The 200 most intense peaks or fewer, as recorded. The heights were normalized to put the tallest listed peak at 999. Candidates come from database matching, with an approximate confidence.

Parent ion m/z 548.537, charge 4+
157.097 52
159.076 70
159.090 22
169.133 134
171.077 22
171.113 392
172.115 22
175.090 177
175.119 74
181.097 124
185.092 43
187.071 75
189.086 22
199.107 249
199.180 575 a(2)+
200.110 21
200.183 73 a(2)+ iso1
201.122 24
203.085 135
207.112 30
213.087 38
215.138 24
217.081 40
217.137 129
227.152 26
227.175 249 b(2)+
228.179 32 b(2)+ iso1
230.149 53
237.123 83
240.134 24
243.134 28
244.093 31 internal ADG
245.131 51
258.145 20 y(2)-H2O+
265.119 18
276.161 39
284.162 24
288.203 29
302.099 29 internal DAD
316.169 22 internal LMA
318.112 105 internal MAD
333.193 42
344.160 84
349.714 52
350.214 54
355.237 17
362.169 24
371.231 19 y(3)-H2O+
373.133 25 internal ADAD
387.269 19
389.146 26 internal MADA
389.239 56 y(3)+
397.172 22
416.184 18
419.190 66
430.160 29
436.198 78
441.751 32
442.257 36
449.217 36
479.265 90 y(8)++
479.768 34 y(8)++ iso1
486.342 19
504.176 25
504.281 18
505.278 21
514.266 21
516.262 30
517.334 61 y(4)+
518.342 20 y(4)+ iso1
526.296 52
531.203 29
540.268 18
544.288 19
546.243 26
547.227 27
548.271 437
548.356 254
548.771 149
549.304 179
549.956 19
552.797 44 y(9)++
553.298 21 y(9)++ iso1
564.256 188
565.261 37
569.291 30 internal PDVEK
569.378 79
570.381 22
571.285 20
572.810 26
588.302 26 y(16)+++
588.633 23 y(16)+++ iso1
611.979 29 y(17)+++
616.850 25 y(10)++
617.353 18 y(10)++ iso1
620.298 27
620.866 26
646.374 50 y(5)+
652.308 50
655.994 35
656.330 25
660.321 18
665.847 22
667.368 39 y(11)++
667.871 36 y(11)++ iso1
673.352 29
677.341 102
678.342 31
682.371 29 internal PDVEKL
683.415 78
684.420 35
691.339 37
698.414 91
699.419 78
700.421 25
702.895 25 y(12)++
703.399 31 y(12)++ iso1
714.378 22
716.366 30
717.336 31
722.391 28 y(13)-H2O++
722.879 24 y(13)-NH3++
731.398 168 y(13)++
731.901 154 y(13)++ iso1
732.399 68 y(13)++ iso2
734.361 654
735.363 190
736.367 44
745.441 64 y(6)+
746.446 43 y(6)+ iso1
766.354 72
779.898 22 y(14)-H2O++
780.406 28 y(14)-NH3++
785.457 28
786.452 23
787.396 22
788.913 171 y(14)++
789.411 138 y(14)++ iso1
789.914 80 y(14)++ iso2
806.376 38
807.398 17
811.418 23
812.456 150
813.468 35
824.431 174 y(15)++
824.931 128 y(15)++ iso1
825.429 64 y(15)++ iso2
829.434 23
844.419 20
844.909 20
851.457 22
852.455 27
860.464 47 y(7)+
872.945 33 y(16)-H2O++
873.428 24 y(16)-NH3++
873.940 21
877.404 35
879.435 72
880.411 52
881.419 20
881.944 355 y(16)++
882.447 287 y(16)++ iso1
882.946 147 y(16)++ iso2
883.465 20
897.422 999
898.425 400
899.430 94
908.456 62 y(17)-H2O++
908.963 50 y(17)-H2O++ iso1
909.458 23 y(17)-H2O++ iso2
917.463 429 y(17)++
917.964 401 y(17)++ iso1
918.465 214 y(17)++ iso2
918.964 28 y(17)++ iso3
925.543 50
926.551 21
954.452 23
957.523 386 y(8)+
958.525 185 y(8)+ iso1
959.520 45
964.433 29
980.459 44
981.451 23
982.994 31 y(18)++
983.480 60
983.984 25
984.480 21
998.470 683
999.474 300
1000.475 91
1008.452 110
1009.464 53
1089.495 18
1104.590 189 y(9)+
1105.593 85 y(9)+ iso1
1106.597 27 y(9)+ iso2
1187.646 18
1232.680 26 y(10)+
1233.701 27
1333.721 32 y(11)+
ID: ILMADADGATKFPDVEKLEK
ID confidence: secure, 99%
PTMs: none
Formula: C97H159N23O32S
Calculated monoisotopic mass: 2190.1242 Da
Bonds covered: 16 of 19
Species: Homo sapiens

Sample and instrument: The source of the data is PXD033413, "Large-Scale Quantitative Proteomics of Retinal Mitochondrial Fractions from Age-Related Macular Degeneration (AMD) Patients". The biological material was derived from Homo sapiens. Proteins were digested with trypsin. The mass spectrometer used for acquisition was Orbitrap Fusion Lumos.